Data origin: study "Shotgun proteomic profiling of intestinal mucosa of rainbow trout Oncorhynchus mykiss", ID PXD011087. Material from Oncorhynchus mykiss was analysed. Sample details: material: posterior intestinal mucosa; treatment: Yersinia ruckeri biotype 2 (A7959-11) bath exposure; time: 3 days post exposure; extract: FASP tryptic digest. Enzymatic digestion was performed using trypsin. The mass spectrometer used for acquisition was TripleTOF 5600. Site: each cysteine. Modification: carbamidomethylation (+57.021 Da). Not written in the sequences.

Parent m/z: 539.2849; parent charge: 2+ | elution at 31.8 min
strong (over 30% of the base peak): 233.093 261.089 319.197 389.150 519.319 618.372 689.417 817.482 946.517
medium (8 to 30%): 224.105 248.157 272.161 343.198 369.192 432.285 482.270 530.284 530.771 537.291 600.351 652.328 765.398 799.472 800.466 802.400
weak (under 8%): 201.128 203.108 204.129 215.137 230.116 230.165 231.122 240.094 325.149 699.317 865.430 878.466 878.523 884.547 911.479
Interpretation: MEQAVSIATK
Estimated confidence: very high
Calculated mass: 1076.5536 Da; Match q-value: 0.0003; From protein: Succinate--CoA ligase [ADP-forming] subunit beta, mitochondrial (SUCLA2, A0A8C7NPP9); Location: 257-266; Protein's organism: Oncorhynchus mykiss; Observed mass: 1076.555 Da; Residues the ladder does not order: T9-K10
Peak annotations:
ion	m/z
a2+	233.093
y2+	248.157
b2+	261.089
int(SIA)	272.161
y3+	319.197
b3+	389.150
y4+	432.285
y5+	519.319
prec-H2O++	530.284
prec-NH3++	530.771
y6+	618.372
y7+	689.417
y8-H2O+	799.472
y8-NH3+	800.466
y8+	817.482
y9+	946.517